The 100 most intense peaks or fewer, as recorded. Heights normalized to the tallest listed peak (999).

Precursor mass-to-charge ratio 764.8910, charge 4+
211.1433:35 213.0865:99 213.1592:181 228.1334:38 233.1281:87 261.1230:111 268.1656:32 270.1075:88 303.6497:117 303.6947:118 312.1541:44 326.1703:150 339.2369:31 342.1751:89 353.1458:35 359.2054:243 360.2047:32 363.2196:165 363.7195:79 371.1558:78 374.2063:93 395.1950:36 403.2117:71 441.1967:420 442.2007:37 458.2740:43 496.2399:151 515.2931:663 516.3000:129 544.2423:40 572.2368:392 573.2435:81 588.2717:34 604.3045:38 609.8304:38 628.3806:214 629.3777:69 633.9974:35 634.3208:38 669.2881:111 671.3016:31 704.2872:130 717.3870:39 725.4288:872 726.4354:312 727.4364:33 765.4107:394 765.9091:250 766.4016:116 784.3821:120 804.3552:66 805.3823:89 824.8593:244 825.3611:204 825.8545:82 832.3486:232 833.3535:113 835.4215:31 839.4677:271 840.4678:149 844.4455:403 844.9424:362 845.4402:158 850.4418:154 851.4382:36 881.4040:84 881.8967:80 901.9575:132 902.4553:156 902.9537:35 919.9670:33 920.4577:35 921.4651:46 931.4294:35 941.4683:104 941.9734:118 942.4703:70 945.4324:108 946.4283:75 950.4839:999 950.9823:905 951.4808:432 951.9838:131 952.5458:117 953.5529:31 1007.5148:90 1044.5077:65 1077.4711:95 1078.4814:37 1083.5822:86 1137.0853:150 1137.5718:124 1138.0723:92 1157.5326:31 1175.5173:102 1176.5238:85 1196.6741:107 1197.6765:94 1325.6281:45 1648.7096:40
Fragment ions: y3 at 359.21; y4 at 458.27; y5 at 515.29; y6 at 628.38; y7 at 725.43; y7++ at 363.22; y8 at 839.47; y9 at 952.55; y10 at 1083.58; y11 at 1196.67; y16++ at 844.45; y17++ at 901.96; y18++ at 950.48; y21++ at 1137.09; b2 at 213.16; b7 at 784.38; b9 at 1044.51; y3-NH3 at 342.18; y18-H2O++ at 941.47; LP internal at 211.14; PD internal at 213.09; LN internal at 228.13; PY-CO internal at 233.13; PY internal at 261.12; PLG internal at 268.17; PDG internal at 270.11; PVE internal at 326.17; PDGT internal at 371.16; PYL internal at 374.21; PVED internal at 441.20; PVEDM internal at 572.24; PVEDMP internal at 669.29; y7++ isotope at 363.72; PVED internal isotope at 442.20; y5 isotope at 516.30; PVEDM internal isotope at 573.24; y7 isotope at 726.44; y7 2nd isotope at 727.44; y8 isotope at 840.47; y16++ isotope at 844.94; y16++ 2nd isotope at 845.44; y17++ isotope at 902.46; y17++ 2nd isotope at 902.95; y18-H2O++ isotope at 941.97; y18-H2O++ 2nd isotope at 942.47; y18++ isotope at 950.98; y18++ 2nd isotope at 951.48; y18++ 3rd isotope at 951.98; y9 isotope at 953.55; y11 isotope at 1197.68
Leading candidate: IVPVEDMPYLPDGTPVDIMLNPLGVPSR with a sodium ion in place of a proton (+21.982 Da) (unlocalised), 0.90
From protein: DNA-directed RNA polymerase subunit beta (rpoB, Q8DS46)
Position in protein: 934-961
Organism: Streptococcus mutans
Observed mass: 3055.535 Da

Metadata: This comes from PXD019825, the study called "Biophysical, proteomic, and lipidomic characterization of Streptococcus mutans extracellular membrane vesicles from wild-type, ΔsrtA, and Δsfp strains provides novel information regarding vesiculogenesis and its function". Species: Streptococcus mutans serotype C. Sample conditions: material: cytoplasmic membrane; medium: Terleckyj defined medium; genotype: wild type. The proteins had been digested by trypsin. The data come from Q Exactive HF.